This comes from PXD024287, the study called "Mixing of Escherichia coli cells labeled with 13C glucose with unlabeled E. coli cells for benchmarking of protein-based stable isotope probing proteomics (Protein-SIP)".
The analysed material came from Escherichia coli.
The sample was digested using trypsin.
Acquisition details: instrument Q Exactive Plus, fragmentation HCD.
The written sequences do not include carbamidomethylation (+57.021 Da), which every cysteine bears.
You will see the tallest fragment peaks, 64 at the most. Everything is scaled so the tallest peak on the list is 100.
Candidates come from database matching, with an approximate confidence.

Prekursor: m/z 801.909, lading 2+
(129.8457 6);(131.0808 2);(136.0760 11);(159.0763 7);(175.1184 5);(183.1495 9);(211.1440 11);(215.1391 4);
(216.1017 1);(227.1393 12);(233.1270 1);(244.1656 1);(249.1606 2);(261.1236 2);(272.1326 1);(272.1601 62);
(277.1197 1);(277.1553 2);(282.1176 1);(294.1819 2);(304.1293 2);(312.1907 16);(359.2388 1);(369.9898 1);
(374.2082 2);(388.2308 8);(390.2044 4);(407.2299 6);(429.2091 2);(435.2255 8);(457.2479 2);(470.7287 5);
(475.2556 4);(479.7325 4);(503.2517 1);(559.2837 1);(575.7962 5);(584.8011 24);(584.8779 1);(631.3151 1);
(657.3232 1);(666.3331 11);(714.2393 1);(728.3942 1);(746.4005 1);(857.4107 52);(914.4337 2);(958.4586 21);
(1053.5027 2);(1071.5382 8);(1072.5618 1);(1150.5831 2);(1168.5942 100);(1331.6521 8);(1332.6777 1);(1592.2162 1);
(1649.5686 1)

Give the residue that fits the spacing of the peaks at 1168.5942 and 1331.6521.
The spacing comes out at 163.0579. That corresponds to tyrosine (Y), residue mass 163.0633.

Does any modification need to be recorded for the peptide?
Nope.

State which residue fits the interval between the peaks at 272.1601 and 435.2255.
A gap of 163.0654 fits tyrosine (Y), residue mass 163.0633.

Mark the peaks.
1168.5942	y11
272.1601	b3
857.4107	y8
584.8011	y11++
958.4586	y9
312.1907	internal PLT
136.0760	imm(Y)
211.1440	internal PL
666.3331	y12++
183.1495	internal PL-CO
1071.5382	y10
435.2255	b4
388.2308	y4
1331.6521	y12
159.0763	b2
407.2299	a4
575.7962	y11-H2O++
175.1184	y1
470.7287	y9-H2O++
215.1391	internal LT
479.7325	y9++
475.2556	internal YPLT
429.2091	y8++
374.2082	internal IYP
131.0808	a2
1150.5831	y11-H2O
294.1819	internal PLT-H2O
249.1606	internal IY-CO
277.1553	internal IY
261.1236	internal YP
244.1656	a3
728.3942	b7-H2O
631.3151	y6
746.4005	b7
233.1270	internal YP-CO
657.3232	y12-H2O++
503.2517	y5

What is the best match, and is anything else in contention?
SAIYPLTPEQDAAAR
ID confidence: 99%

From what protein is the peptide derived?
Peptide methionine sulfoxide reductase MsrA (msrA, Q8XCG3), residues 137 to 151.

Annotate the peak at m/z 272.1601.
m/z 272.1601 represents b3, namely the first 3 residues (SAI), charge 1+.